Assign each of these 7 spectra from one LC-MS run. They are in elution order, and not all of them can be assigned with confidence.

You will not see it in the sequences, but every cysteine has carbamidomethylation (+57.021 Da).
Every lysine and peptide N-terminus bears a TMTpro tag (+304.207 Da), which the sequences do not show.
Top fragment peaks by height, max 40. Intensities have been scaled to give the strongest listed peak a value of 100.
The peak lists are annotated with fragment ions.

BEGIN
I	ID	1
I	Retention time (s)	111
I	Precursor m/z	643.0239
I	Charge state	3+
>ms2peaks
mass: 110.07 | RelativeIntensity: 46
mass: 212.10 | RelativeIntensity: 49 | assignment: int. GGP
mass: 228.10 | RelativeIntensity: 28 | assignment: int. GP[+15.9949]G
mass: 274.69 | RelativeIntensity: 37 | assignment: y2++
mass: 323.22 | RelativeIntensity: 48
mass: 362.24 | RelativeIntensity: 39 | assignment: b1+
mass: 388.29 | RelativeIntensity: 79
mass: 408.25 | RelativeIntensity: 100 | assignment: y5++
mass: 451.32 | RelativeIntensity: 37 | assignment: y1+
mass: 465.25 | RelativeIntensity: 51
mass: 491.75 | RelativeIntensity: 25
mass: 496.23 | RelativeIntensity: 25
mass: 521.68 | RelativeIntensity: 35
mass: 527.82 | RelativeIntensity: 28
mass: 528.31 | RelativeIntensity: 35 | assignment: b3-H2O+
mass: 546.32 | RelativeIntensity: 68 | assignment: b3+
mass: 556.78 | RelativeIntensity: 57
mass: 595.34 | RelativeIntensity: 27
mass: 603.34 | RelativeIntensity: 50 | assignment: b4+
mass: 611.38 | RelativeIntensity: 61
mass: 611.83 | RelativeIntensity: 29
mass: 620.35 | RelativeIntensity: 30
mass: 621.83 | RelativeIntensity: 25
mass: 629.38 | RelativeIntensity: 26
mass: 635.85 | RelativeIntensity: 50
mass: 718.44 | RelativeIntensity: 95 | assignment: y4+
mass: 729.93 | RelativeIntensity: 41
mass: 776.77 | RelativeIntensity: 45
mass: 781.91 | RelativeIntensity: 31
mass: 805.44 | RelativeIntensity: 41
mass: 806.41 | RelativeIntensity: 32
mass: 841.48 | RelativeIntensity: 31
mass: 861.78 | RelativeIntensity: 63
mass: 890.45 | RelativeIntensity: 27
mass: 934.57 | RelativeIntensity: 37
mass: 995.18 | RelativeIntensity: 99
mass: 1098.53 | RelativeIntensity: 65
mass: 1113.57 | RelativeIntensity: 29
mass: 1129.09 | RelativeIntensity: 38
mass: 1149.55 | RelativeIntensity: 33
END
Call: GPSGPQGP[+15.9949]GGPP[+15.9949]GPK
Confidence in the match: 60%
Runners-up: GPSGP[+15.9949]QGPGGPP[+15.9949]GPK [5%]; something unlisted [35%]

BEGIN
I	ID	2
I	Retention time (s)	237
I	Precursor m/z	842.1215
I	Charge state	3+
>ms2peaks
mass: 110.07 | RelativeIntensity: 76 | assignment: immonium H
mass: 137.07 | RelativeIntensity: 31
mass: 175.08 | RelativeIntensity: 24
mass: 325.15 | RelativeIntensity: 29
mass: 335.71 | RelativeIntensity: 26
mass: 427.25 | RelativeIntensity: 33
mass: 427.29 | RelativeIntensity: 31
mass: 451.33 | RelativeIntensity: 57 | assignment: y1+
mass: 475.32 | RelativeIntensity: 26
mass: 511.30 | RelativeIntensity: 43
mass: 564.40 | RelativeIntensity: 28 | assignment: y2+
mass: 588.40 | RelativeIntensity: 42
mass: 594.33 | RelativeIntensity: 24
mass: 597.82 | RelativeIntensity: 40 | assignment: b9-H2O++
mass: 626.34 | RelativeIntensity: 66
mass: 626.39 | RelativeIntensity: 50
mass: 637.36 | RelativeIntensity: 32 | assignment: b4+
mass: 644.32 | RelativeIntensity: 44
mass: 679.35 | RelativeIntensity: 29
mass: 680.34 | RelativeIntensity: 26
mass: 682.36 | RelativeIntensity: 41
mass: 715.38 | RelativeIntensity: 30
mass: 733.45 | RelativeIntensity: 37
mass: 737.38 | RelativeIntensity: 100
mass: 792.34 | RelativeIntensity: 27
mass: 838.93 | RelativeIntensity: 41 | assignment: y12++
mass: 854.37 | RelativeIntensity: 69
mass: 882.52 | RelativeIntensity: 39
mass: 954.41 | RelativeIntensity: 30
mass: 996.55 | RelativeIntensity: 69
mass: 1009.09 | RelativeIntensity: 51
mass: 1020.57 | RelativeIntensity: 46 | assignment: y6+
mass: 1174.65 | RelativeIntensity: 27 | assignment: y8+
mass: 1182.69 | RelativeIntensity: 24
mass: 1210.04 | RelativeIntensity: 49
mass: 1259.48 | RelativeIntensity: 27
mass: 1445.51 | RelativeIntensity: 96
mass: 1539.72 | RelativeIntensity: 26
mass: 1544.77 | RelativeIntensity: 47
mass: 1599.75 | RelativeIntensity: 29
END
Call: SGTSIPLHDHPGMHGMLK picked at isotope +1
Confidence in the match: 50%
Runners-up: something unlisted [50%]

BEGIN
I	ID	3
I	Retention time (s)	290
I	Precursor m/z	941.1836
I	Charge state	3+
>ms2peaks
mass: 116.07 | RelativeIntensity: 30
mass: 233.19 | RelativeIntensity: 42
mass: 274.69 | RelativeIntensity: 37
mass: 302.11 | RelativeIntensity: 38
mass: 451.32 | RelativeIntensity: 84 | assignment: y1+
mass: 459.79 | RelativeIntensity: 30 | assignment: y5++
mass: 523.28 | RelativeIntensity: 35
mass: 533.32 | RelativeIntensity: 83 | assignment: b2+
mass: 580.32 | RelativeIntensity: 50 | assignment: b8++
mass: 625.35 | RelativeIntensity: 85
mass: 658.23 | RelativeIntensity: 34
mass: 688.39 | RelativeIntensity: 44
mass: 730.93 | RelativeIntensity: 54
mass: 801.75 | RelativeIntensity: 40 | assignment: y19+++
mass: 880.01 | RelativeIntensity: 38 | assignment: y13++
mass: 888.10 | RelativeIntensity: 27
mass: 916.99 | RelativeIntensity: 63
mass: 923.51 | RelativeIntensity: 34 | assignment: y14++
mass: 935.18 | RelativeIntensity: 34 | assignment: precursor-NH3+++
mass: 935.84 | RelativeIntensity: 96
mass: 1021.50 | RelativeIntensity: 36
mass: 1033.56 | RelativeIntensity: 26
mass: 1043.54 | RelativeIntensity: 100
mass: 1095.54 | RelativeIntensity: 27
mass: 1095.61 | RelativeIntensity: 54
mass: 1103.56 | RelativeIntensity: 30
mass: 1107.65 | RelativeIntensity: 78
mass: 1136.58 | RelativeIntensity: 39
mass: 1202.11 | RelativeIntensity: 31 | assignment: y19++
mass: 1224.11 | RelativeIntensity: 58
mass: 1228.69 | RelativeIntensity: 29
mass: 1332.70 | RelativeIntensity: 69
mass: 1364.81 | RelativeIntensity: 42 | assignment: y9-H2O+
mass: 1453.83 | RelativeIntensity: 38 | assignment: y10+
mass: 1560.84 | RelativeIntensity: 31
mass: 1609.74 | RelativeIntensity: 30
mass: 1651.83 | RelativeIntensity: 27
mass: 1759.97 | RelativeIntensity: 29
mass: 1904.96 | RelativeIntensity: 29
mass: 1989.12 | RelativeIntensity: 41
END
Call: IDHTGFSPHAAIYSTRPDVK picked at isotope +1
Confidence in the match: 75%
Runners-up: something unlisted [25%]

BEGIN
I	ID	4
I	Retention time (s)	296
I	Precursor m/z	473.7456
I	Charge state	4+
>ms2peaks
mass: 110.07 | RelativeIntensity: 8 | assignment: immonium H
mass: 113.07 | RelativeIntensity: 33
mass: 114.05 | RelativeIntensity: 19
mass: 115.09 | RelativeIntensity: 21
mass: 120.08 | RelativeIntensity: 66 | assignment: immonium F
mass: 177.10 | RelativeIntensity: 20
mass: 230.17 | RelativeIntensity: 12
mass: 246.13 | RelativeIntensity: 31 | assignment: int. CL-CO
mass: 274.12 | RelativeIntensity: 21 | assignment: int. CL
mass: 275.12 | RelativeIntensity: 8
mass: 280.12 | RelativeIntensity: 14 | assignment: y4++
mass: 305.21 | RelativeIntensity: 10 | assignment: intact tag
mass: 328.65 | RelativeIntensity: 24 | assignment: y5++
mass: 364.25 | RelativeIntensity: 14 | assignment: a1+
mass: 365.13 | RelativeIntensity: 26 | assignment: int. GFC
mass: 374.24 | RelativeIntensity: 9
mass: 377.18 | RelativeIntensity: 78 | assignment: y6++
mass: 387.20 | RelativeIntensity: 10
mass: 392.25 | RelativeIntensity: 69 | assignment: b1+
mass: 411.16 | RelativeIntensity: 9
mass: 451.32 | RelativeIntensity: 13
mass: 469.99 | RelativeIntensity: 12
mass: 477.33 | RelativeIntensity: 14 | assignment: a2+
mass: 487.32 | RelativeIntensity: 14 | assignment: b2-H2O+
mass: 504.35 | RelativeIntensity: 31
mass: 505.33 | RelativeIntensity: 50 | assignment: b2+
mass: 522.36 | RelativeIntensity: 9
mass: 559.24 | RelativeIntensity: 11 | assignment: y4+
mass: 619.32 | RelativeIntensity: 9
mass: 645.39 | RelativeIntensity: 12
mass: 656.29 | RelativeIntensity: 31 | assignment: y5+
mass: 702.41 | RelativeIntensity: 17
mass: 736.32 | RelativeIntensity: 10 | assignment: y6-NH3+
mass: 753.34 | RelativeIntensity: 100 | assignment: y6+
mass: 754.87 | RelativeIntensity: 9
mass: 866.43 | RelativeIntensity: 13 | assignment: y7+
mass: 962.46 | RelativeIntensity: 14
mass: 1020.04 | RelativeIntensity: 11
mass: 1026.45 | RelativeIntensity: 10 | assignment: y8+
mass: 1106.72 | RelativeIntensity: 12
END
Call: SIRGFCLPPHCSR picked at isotope +1
Confidence in the match: 90%
Calculated mass: 1889.9677 Da; Matched intensity: 68%; From protein: Creatine kinase B-type (CKB, P12277); Species: Homo sapiens; Order taken from the database: R3-F5, H10-R13

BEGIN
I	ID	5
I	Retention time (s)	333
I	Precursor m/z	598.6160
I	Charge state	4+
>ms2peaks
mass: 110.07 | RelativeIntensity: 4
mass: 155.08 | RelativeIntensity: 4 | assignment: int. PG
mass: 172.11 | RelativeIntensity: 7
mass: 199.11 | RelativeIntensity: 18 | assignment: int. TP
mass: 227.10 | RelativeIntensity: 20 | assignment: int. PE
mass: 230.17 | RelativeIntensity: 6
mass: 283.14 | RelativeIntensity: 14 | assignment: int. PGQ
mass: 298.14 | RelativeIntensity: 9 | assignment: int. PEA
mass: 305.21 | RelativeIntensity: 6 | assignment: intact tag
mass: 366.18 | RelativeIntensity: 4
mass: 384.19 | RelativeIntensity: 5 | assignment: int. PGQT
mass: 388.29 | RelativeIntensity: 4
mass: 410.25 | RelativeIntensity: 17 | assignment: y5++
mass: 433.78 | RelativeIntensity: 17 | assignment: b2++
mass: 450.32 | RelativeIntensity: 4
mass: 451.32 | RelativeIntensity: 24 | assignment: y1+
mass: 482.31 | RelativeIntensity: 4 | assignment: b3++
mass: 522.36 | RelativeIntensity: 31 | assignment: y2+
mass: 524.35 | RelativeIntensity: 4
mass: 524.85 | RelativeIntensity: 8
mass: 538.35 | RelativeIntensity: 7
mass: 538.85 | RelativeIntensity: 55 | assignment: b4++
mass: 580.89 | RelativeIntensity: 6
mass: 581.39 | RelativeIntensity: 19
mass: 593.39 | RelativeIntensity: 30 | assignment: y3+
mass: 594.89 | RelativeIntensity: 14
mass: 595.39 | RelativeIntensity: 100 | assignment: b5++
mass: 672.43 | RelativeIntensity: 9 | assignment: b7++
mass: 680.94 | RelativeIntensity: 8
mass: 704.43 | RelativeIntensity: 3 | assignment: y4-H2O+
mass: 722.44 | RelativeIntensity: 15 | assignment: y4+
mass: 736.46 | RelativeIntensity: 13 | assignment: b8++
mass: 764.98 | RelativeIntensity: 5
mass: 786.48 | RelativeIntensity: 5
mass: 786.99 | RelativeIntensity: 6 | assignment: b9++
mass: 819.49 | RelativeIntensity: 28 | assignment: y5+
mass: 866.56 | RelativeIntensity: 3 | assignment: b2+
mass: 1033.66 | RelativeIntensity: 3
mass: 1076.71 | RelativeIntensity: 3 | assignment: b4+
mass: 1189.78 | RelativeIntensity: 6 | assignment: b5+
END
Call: EKPLLPGQTPEAAK
Confidence in the match: 99%
Calculated mass: 2390.4355 Da; Precursor error: -0.2 ppm; Matched intensity: 81%; From protein: Protein NDRG2 (NDRG2, Q9UN36); Species: Homo sapiens; Order taken from the database: E1-K2, P6-G7

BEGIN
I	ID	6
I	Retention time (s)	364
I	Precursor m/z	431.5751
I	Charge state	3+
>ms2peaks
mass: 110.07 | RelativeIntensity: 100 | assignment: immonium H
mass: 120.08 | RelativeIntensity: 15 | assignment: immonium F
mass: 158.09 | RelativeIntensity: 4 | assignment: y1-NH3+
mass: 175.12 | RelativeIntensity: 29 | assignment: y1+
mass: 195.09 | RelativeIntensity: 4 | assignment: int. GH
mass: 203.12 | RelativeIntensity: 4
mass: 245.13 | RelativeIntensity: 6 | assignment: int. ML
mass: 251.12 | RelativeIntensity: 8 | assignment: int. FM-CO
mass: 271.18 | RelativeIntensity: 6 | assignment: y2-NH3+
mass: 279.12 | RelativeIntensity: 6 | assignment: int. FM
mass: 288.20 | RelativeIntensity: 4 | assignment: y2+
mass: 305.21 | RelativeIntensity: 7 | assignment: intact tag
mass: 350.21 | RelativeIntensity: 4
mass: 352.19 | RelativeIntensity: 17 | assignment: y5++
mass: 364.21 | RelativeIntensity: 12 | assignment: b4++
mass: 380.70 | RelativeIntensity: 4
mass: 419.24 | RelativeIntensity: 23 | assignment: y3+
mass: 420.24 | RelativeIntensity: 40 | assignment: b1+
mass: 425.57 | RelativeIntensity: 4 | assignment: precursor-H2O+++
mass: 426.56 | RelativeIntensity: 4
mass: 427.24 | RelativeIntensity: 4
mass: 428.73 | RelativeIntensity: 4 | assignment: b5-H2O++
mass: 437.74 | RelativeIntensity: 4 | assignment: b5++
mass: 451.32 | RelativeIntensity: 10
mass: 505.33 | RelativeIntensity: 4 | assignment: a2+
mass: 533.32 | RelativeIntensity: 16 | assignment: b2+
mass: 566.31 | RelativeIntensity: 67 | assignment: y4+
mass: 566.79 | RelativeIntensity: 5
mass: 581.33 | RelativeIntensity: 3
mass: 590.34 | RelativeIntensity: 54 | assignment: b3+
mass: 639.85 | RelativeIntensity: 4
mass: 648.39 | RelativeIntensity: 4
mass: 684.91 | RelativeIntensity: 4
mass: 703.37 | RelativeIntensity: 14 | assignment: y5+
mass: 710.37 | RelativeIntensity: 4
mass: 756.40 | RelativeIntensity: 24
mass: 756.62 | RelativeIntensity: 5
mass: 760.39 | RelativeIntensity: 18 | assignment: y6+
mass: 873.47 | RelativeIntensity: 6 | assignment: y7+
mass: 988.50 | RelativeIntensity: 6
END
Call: DLGHFMLR
Confidence in the match: 99%
Calculated mass: 1291.7032 Da; Precursor error: +0.2 ppm; Matched intensity: 85%; From protein: Flavin reductase (NADPH) (BLVRB, P30043); Species: Homo sapiens; Order taken from the database: none

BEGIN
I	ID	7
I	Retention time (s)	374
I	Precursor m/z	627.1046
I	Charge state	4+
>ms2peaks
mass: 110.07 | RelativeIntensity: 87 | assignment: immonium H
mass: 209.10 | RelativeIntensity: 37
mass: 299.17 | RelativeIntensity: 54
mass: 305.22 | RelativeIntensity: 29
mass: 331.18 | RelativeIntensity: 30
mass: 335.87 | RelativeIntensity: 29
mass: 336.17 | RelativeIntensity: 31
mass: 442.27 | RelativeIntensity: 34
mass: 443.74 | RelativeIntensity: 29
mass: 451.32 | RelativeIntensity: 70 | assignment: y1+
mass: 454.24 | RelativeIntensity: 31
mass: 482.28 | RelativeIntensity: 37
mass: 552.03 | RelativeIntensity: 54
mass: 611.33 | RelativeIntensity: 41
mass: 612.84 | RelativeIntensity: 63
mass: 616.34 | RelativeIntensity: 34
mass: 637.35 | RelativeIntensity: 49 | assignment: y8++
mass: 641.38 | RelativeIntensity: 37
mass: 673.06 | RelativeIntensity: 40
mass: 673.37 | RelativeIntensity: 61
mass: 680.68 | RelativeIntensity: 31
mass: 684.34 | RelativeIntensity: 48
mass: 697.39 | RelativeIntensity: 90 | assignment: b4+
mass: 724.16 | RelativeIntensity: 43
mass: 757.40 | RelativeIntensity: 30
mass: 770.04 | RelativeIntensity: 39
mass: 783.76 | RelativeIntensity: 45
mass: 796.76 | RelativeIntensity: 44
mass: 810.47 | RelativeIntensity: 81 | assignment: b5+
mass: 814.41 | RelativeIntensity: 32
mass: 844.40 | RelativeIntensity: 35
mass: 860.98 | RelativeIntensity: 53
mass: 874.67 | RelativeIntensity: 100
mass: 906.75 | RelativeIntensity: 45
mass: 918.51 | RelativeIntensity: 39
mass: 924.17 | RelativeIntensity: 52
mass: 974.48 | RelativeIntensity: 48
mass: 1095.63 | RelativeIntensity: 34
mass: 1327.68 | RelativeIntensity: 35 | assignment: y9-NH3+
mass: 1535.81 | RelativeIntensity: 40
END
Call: GTFSLVIHAVHEEDRGK picked at isotope +2
Confidence in the match: 45%
Runners-up: something unlisted [55%]

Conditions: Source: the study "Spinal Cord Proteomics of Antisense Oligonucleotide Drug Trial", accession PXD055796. Sample from Homo sapiens. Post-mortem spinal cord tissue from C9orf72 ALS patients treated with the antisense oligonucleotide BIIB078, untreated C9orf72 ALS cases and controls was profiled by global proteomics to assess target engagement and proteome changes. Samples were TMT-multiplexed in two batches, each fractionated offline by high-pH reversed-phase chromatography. The protein sample was treated with trypsin for digestion. Tandem mass spectra were obtained on Orbitrap Astral by means of HCD fragmentation.